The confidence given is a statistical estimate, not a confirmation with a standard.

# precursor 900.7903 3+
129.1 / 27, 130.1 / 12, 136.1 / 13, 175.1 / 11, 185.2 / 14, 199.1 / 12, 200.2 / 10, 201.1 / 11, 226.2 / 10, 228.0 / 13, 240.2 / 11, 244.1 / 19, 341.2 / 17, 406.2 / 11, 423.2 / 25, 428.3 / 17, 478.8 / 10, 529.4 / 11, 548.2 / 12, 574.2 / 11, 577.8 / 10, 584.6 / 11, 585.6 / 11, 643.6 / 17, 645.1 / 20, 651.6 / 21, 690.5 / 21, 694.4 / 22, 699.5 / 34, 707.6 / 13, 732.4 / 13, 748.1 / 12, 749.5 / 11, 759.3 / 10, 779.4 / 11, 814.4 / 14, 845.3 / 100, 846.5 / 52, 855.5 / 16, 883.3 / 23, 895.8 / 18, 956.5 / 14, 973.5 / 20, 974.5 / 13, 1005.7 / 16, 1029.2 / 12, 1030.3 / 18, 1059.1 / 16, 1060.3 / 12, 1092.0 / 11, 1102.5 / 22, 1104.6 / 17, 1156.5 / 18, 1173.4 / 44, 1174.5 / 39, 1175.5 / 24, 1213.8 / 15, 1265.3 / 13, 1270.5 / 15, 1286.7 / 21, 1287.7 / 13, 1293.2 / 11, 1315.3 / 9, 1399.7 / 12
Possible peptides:
1. QKEVNEQFAINLIAEQPVNESGSR 90%
Mods: none; Monoisotopic mass: 2699.3515 Da; Cleavages seen: 8 of 23; Protein match: NADH dehydrogenase [ubiquinone] iron-sulfur protein 6, mitochondrial (ndufs6.S, Q6GPQ9); Species: Xenopus laevis; Neutral mass: 2699.349 Da
Identified fragments:
b2²⁺: 129.1
y1: 175.1
y2-H2O: 244.1
y4: 406.2
y8²⁺: 423.2
b11²⁺: 651.6
y8: 845.3
y8 iso1: 846.5
b15-H2O²⁺: 855.5
y9-NH3: 956.5
y9: 973.5
y9 iso1: 974.5
y10: 1102.5
y11-NH3: 1156.5
y11: 1173.4
y11 iso1: 1174.5
y22-H2O²⁺: 1213.8
y12 or y23²⁺: 1286.7
y13: 1399.7

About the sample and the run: The sample was sourced from Xenopus laevis. Sample conditions: material: egg extract; extract: biotinylated H3.3 N-terminal tail peptide pull-down, streptavidin beads. Peptides were generated by digestion with trypsin. Recorded with HCD fragmentation (instrument: Orbitrap Fusion). Fragment masses are of low resolution, good to about 0.5 m/z.